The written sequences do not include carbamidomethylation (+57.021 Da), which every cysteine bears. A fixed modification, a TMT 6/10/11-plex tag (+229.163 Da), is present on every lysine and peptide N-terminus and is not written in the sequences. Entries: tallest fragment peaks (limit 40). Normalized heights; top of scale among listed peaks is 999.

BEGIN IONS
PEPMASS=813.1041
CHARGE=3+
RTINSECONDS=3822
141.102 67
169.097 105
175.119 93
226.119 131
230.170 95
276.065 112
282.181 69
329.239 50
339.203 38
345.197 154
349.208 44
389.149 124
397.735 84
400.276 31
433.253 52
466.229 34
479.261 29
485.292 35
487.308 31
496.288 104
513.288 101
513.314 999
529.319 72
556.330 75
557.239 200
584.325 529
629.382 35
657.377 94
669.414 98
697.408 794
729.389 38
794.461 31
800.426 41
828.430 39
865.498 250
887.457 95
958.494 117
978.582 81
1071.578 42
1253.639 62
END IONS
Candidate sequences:
- DPAALPALCDLLASATDPQIR (0.99)
Modifications: only the fixed ones | Formula: C103[13C]4H178N27[15N]O34S | Monoisotopic mass: 2436.2886 Da | Matched intensity: 89% | Cleavages seen: 15 of 20 | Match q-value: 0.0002 | Species: Rattus norvegicus | Observed mass: 2436.290 Da | Stretches of unproven order: P2-A3, C9-D10, T16-D17, P18-I20
Peak annotations: int PA-CO at 141.102; int PA at 169.097; y1+ at 175.119; int PQ at 226.119; whole tag at 230.170; int CD at 276.065; int ALP at 282.181; int PQI at 339.203; b1+ at 345.197; int LCD at 389.149; a3+ at 485.292; y4-NH3+ at 496.288; b3+ at 513.288; y4+ at 513.314; a4+ at 556.330; int PALCD at 557.239; b4+ at 584.325; a5+ at 669.414; b5+ at 697.408; y6+ at 729.389; b6+ at 794.461; y7+ at 800.426; b7+ at 865.498; y8+ at 887.457; y9+ at 958.494; b8+ at 978.582; y10+ at 1071.578; b10+ at 1253.639

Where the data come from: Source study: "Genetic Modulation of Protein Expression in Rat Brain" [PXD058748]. The sample under study is from Rattus norvegicus. Protein cleavage by trypsin. Instrument used: Orbitrap Fusion. Fragmentation used: HCD.